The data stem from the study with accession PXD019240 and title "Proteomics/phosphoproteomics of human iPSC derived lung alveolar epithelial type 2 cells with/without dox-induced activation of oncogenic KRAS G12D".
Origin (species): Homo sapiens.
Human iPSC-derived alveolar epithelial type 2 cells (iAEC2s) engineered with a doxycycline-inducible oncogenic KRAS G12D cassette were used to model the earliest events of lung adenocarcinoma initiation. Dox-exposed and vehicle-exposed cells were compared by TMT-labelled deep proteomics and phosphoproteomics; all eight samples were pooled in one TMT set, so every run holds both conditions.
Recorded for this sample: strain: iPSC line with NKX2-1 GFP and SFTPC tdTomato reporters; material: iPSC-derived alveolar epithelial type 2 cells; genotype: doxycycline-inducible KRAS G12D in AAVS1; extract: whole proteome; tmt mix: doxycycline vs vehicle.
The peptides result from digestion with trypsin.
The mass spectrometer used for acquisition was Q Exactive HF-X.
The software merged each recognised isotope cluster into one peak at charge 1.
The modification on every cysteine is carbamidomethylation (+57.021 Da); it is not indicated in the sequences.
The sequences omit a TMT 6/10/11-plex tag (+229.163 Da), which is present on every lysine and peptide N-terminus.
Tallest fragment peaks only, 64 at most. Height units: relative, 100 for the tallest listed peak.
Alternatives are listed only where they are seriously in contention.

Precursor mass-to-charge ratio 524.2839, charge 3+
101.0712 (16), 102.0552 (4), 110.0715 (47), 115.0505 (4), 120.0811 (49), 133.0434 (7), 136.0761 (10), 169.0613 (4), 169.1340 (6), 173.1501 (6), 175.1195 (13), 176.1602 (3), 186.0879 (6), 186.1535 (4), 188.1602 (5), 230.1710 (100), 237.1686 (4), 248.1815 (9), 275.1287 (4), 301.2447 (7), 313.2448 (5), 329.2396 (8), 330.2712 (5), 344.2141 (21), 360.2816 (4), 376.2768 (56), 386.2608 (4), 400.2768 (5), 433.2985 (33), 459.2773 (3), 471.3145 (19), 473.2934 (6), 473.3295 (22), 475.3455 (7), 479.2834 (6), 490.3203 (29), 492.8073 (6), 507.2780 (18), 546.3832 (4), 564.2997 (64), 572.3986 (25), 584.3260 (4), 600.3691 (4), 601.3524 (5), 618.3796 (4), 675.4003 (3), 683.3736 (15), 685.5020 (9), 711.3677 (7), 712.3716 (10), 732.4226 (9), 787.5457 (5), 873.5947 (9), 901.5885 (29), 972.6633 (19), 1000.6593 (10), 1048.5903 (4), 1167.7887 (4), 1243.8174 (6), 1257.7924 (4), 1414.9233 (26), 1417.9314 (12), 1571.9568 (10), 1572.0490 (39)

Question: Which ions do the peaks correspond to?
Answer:
| m/z | ion |
|---|---|
| 230.1710 | whole tag |
| 564.2997 | b3 |
| 376.2768 | y1 |
| 120.0811 | Imm-F |
| 490.3203 | y2 |
| 344.2141 | b1 |
| 507.2780 | b2 |
| 101.0712 | Imm-Q |
| 683.3736 | a4 |
| 136.0761 | Imm-Y |
| 732.4226 | y5 |
| 711.3677 | b4 |
| 473.2934 | y2-NH3 |
| 479.2834 | a2 |
| 601.3524 | y3-NH3 |
| 600.3691 | y3-H2O |
| 618.3796 | y3 |
| 675.4003 | y4 |

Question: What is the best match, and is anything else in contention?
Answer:
- NYGFQGGQNK, near certain

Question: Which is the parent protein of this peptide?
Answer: Cell surface hyaluronidase CEMIP2 (CEMIP2, Q9UHN6), residues 837 to 846.

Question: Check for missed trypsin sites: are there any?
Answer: The peptide contains none.

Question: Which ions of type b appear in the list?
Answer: b1, b2, b3 and b4.

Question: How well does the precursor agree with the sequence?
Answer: The calculated m/z equals 524.2841; accordingly, the error equals -0.4 ppm.